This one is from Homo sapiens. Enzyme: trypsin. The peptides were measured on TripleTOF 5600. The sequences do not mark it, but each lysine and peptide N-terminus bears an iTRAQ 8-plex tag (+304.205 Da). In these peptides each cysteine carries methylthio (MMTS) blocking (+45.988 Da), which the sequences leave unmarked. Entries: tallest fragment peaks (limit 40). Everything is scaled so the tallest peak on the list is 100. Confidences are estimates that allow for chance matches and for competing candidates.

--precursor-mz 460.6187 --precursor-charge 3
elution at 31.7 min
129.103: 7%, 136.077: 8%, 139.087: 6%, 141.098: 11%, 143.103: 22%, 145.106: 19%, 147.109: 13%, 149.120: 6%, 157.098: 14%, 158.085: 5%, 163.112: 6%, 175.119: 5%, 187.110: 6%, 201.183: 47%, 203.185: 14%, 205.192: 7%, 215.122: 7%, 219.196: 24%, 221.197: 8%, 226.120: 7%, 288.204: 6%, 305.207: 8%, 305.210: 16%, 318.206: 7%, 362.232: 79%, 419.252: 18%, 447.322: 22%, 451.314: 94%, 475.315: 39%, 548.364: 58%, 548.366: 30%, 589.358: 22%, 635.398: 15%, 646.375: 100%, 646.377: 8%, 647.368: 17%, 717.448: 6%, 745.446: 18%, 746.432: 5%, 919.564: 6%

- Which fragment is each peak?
  451.314 = y1, 548.366 = y2, 635.398 = y3, 318.206 = y3^2, 362.232 = b1, 475.315 = b2, 589.358 = b3, 646.377 = b4, 745.446 = b5, 447.322 = a2, 717.448 = a5, 305.210 = intact tag

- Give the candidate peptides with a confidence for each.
  GINGVSPK (prob. 99%)

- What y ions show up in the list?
  y1, y2 and y3.

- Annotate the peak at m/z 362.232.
  Ion b1 is the peak at m/z 362.232: the first residue (G), charge 1+.

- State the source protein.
  Large ribosomal subunit protein uL30 (RPL7, P18124), residues 97 to 104.